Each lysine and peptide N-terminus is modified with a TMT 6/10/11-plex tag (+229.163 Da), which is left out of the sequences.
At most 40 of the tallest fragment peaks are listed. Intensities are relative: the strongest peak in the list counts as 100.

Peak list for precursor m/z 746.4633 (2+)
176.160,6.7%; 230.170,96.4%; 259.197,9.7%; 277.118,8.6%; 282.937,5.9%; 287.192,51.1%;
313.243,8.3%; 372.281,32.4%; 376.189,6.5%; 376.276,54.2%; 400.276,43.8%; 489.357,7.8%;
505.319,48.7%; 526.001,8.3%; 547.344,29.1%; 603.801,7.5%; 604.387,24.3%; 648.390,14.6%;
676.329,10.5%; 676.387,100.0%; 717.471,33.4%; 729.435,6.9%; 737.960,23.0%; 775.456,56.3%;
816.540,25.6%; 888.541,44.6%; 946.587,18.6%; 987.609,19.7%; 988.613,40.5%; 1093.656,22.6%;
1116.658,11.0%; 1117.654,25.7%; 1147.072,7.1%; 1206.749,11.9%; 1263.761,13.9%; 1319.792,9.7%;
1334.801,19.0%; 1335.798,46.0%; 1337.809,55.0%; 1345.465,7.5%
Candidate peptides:
- GLFEVLVEK (99%)
Mods: only the fixed ones
Formula: C65[13C]8H120N12[15N]2O18
Monoisotopic mass: 1490.9114 Da
Precursor mass error: +0.4 ppm
Matched intensity: 66%
Bonds covered: 8 of 8
Precursor neutral mass: 1490.912 Da
Order not shown by the fragments: none
What each peak is:
176.160,6.7% [unknown]; 230.170,96.4% [cleaved tag]; 259.197,9.7% [a1+]; 277.118,8.6% [int. FE]; 282.937,5.9% [unknown]; 287.192,51.1% [b1+];
313.243,8.3% [unknown]; 372.281,32.4% [a2+]; 376.189,6.5% [int. FEV]; 376.276,54.2% [y1+]; 400.276,43.8% [b2+]; 489.357,7.8% [unknown];
505.319,48.7% [y2+]; 526.001,8.3% [unknown]; 547.344,29.1% [b3+]; 603.801,7.5% [unknown]; 604.387,24.3% [y3+]; 648.390,14.6% [a4+];
676.329,10.5% [unknown]; 676.387,100.0% [b4+]; 717.471,33.4% [y4+]; 729.435,6.9% [unknown]; 737.960,23.0% [unknown]; 775.456,56.3% [b5+];
816.540,25.6% [y5+]; 888.541,44.6% [b6+]; 946.587,18.6% [unknown]; 987.609,19.7% [b7+]; 988.613,40.5% [unknown]; 1093.656,22.6% [unknown];
1116.658,11.0% [b8+]; 1117.654,25.7% [unknown]; 1147.072,7.1% [unknown]; 1206.749,11.9% [unknown]; 1263.761,13.9% [unknown]; 1319.792,9.7% [unknown];
1334.801,19.0% [unknown]; 1335.798,46.0% [unknown]; 1337.809,55.0% [unknown]; 1345.465,7.5% [unknown]

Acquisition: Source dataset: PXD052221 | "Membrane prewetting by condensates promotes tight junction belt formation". Species: Canis lupus familiaris. Experimental condition: strain: MDCK-II. The protease used was trypsin. Tandem mass spectra were obtained on Orbitrap Fusion Lumos.